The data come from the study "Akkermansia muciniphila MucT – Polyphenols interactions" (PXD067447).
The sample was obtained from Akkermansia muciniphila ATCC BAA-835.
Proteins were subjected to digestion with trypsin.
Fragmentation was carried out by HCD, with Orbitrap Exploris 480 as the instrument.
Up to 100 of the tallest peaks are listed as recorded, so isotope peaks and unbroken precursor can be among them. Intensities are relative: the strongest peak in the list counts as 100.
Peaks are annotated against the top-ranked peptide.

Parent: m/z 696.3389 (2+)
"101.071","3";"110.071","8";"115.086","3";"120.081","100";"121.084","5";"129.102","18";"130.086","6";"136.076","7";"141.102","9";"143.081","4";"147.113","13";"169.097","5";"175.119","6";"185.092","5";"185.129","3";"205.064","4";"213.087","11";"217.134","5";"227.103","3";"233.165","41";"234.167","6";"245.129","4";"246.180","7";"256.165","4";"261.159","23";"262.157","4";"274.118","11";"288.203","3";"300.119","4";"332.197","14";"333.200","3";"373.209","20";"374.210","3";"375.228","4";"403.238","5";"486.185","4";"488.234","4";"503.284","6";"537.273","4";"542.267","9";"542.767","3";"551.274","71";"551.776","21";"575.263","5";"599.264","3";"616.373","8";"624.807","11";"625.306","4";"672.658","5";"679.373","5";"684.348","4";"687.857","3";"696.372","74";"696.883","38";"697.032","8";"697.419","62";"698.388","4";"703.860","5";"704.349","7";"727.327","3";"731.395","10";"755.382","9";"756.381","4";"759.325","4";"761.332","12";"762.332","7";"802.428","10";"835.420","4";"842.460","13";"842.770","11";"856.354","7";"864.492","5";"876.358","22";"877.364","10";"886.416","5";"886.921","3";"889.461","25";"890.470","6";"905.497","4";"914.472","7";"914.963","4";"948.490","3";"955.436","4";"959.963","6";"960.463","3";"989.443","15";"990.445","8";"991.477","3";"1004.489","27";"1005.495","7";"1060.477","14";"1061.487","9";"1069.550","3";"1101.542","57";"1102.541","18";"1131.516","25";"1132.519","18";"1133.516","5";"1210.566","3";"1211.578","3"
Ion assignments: 147.113 y1 +K, 373.209 y3 +PE, 488.234 y4 +D, 575.263 y5 +S, 761.332 y7 +GE, 876.358 y8 +D, 989.443 y9 +L, 1060.477 y10 +A, 1131.516 y11 +A, 261.159 b2 +FL, 332.197 b3 +A, 403.238 b4 +A, 129.102 y1-18, 130.086 y1-17, 233.165 a2, 256.165 int. LAA, 300.119 int. SDP, 120.081 imm. F, 121.084 imm. F iso1, 234.167 a2 iso1, 333.200 b3 iso1, 374.210 y3 iso1, 762.332 y7 iso1, 877.364 y8 iso1, 990.445 y9 iso1, 1061.487 y10 iso1, 1132.519 y11 iso1, 1133.516 y11 iso2
Likeliest peptide: FLAALDGESDPEK, secure
PTMs: none | Molecular formula: C61H94N14O23 | Theoretical neutral mass: 1390.6616 Da | Precursor mass error: +1.2 ppm | Share of listed intensity explained: 36% | Bond coverage: 9 of 12 | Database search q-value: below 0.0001 | Protein: GMP synthase (glutamine-hydrolyzing) (Amuc_0738, B2UQ39) | Organism: Akkermansia muciniphila | Measured neutral mass: 1390.663 Da
Looks chimeric with: GSFPDSADLQEVK (2+), giving 246.180 y2, 503.284 y4, 731.395 y6, 802.428 y7, 889.461 y8, 1004.489 y9, 1101.542 y10